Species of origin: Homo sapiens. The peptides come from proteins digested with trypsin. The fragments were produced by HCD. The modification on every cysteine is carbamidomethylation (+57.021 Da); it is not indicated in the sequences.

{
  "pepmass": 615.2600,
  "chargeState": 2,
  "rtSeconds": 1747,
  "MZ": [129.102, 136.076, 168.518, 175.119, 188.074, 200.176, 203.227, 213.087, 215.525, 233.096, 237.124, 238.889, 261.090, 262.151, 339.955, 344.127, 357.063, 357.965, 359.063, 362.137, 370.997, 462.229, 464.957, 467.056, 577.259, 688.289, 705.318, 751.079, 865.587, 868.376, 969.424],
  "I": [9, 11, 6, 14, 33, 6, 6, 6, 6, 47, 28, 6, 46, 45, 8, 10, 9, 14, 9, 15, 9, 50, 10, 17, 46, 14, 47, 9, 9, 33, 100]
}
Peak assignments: y1+ at 175.119; y2+ at 262.151; y4+ at 462.229; y5+ at 577.259; y6+ at 705.318; y7+ at 868.376; y8+ at 969.424; b2+ at 261.090; b3+ at 362.137; y6-NH3+ at 688.289; b3-H2O+ at 344.127; a2+ at 233.096; immonium Y at 136.076
Proposed sequence: MQ(+0.98)TYQDAESR (99%)
PTMs: deamidation on Q2
Formula: C49H76N14O21S
Theoretical neutral mass: 1228.5030 Da
Explained intensity: 71%
Protein: 5'-nucleotidase domain-containing protein 2 (NT5DC2, Q9H857)
Organism: Homo sapiens
Neutral mass: 1228.505 Da
Residues whose order the peaks leave open: M1-Q2, A7-E8